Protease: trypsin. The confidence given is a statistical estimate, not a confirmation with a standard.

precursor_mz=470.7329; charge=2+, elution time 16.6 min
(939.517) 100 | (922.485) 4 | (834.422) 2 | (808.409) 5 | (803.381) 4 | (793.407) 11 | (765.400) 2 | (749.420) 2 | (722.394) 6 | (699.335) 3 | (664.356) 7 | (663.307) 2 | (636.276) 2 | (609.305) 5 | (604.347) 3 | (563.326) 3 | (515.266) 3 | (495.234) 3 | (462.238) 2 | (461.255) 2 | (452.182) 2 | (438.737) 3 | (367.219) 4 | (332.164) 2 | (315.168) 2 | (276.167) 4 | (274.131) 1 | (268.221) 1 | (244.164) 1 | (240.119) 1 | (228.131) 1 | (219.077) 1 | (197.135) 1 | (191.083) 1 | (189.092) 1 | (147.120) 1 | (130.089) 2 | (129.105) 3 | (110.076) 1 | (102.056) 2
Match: M[Oxidation]ALNYQGK (0.90)
Modifications: oxidation on M1
Theoretical neutral mass: 939.4484 Da
Explained intensity: 14%
Precursor neutral mass: 939.451 Da
Residues whose order the peaks leave open: N4-K8
Fragment matches:
191.083,a2
219.077,b2
315.168,y3-NH3
332.164,b3
609.305,y5
722.394,y6
793.407,y7